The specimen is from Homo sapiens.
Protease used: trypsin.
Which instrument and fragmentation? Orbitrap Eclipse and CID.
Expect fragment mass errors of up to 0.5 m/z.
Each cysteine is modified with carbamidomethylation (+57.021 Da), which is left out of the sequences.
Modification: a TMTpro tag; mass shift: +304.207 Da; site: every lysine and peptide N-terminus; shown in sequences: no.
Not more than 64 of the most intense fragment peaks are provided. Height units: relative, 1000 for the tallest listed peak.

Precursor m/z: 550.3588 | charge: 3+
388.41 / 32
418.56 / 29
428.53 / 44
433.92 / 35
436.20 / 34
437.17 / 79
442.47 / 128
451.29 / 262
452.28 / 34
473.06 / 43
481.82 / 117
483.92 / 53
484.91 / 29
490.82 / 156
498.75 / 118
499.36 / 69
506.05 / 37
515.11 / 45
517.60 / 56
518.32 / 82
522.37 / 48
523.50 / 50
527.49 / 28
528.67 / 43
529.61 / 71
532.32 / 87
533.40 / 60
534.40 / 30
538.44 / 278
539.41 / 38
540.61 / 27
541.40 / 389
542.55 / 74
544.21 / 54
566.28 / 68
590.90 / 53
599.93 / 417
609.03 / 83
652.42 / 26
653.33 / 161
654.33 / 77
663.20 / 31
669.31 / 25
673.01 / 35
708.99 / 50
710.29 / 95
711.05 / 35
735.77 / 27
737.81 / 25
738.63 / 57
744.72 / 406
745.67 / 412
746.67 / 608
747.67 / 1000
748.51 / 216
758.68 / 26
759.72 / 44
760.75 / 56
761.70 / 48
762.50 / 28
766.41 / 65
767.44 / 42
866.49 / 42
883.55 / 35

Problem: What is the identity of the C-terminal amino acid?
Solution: Lysine, K.

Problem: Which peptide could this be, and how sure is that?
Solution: RPIIVISDK 0.95

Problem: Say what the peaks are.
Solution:
442.47,b5^2+
451.29,y1
452.28,y1 M+1
498.75,b6^2+
541.40,b2-NH3
566.28,y2
599.93,b8^2+
653.33,y3
654.33,y3 M+1
883.55,b5

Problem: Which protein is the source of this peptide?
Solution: Tumor necrosis factor alpha-induced protein 3 (TNFAIP3, P21580), residues 205 to 213.

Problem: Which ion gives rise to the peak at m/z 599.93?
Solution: The peak at m/z 599.93 is b8^2+: the first 8 residues (RPIIVISD), charge 2+.